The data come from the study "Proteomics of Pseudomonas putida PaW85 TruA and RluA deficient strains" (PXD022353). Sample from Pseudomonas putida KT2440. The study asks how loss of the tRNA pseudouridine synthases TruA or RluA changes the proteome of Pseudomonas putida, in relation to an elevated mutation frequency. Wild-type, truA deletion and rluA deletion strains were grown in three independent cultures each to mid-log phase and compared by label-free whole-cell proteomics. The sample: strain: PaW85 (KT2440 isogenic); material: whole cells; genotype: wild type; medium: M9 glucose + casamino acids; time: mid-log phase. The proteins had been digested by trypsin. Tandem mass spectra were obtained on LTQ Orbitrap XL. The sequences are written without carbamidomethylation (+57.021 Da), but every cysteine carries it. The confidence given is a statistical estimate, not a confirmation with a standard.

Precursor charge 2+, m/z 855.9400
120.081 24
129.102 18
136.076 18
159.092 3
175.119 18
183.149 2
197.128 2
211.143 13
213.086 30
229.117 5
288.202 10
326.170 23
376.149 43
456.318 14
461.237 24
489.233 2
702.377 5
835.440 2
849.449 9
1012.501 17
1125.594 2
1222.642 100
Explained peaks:
immonium F 120.08
immonium Y 136.08
y1 175.12
internal LP-CO 183.15
internal LP 211.14
internal PD 213.09
internal DL 229.12
y2 288.20
internal PDL 326.17
b3 376.15
a4 461.24
b4 489.23
y6 702.38
y7 849.45
y8 1012.50
y9 1125.59
y10 1222.64
Likeliest peptide: YPDLPLYFDLGELR [confident, 99%]
Modified residues: none
Calculated monoisotopic mass: 1709.8665 Da
Precursor mass error: -0.6 ppm
Matched intensity: 90%
Bonds covered: 8 of 13
Taxon: Pseudomonas putida